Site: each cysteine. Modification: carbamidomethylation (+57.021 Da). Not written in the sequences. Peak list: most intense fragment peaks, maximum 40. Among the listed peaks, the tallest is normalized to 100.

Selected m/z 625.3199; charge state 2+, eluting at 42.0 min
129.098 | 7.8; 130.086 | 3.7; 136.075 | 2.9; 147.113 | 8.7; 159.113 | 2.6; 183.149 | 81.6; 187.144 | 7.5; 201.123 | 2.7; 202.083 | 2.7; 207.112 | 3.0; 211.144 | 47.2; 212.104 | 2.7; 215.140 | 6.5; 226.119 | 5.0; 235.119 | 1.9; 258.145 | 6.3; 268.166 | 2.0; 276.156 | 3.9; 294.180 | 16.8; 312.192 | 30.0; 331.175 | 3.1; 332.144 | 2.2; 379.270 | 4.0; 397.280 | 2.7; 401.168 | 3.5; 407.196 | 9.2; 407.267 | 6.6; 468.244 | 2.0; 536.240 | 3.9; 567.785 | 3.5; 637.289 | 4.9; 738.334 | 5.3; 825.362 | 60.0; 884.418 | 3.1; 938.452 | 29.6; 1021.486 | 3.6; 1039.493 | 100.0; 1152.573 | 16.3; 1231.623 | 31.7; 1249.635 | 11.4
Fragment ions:
ion	m/z
y1 +K	147.11
y2 +E	276.16
y3 +M	407.20
y4 +E	536.24
y5 +T	637.29
y6 +T	738.33
y7 +S	825.36
y8 +I	938.45
y9 +T	1039.49
y10 +L	1152.57
b2 +PL	211.14
b3 +T	312.19
y1-NH3	130.09
y2-H2O	258.15
y9-H2O	1021.49
y10-H2O(2+)	567.79
b3-H2O	294.18
b4-H2O	407.27
a2	183.15
prec	1249.64
internal-LT-CO	187.14
internal-IS	201.12
internal-LT	215.14
internal-TTE	332.14
Call: PLTISTTEMEK
Confidence: high
Calculated monoisotopic mass: 1248.6272 Da
Intensity explained: 85%
Bond coverage: 10 of 10
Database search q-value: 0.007
From protein: Merozoite surface protein 1 (MSP1, Q8I0U8)
Protein positions: 991-1001
Species: Plasmodium falciparum
Precursor neutral mass: 1248.625 Da
Termini: one end was not made by the enzyme

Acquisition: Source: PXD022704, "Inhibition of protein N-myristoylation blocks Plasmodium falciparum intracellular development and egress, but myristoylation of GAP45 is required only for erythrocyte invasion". Organism of origin: Plasmodium falciparum 3D7. Recorded for this sample: strain: 3D7; material: schizont-stage parasites (saponin-lysed infected erythrocytes); treatment: vehicle (DMSO); time: 11 hours labelling, 34 to 45 hours post-invasion; medium: RPMI 1640 with Albumax II; extract: YnMyr-labelled proteins, neutravidin enriched. The peptides result from digestion with trypsin. Mass spectrometer: Q Exactive.